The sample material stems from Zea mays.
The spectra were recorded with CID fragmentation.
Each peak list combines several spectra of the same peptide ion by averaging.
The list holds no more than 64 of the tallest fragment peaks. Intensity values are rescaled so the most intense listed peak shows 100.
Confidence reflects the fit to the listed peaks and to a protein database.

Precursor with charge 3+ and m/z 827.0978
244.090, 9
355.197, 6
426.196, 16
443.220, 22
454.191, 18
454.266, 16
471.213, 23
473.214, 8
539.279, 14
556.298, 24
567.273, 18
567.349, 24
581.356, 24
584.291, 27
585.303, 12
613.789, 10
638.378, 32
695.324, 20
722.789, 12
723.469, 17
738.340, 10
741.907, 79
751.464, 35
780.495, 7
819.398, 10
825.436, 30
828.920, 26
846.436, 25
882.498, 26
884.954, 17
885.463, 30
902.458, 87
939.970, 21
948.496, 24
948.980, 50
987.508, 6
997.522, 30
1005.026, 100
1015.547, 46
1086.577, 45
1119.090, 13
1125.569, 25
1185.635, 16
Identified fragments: 454.266 [y4]; 567.349 [y5 +I]; 882.498 [y8 +N[Deamidated]SL]; 997.522 [y9 +D]; 1125.569 [y10 +Q]; 948.496 [y18(2+)]; 1005.026 [y19(2+) +I]; 244.090 [b3 +GDA]; 471.213 [b5 +NI]; 584.291 [b6 +I]; 825.436 [b8 +QI]; 819.398 [y16-17(2+)]; 939.970 [y18-17(2+)]; 454.191 [b5-17]; 567.273 [b6-17]; 695.324 [b7-17]; 443.220 [a5]; 556.298 [a6]; 585.303 [b6 iso1]
Peptide: GDANIIQIGSGTNIQDN[Deamidated]SLIHVAK, probability 90%
PTMs: deamidation on N17
Chemical formula: C105H175N31O38
Intensity explained: 43%
Order taken from the database: G1-A3, N4-I5, Q7-I8, G9-I14, N17-L19, H21-K24